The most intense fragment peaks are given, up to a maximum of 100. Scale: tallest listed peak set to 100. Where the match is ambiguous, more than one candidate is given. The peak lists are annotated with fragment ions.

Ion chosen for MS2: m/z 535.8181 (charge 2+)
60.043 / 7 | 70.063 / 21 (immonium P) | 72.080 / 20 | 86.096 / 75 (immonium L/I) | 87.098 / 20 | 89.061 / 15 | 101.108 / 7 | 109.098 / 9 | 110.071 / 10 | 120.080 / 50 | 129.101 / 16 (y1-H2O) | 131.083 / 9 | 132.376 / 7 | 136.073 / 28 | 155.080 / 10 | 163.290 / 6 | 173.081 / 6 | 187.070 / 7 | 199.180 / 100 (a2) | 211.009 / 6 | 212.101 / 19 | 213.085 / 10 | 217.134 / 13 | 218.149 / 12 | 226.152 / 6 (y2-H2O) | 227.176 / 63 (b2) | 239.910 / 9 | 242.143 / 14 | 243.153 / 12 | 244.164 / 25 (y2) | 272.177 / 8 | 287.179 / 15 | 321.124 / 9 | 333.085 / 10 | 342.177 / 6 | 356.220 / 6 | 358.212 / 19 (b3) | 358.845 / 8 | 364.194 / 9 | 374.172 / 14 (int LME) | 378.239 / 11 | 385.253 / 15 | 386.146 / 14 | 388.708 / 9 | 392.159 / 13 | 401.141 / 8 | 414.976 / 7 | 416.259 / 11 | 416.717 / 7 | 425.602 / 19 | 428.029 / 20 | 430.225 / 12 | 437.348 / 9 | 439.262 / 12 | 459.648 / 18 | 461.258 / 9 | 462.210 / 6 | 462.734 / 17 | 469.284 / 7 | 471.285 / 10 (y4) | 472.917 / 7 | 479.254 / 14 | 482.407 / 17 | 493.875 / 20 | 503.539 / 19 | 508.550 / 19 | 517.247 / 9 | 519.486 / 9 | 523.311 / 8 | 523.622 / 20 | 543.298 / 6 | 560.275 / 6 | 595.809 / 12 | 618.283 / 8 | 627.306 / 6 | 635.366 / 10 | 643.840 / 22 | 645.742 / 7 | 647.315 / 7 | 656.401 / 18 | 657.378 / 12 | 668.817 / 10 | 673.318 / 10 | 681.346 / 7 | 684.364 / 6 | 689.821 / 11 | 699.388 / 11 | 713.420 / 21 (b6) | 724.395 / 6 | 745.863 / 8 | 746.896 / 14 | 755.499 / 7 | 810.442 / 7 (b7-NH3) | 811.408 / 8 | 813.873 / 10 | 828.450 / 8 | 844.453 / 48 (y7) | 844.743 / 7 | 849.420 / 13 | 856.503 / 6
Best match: LLMELLNPK
Conf.: fairly confident, 95%
Other candidates: none found
Chemical formula: C49H87N11O13S
Monoisotopic mass: 1069.6206 Da
Error: +1.0 ppm
Bonds covered: 5 of 8
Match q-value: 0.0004

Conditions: Taxon: Morus alba. Conditions of this sample: material: suspension culture cells; extract: total protein, phenol extraction, tryptic digest. The peptides result from digestion with trypsin. Instrument: 6550 iFunnel Q-TOF LC/MS, CID.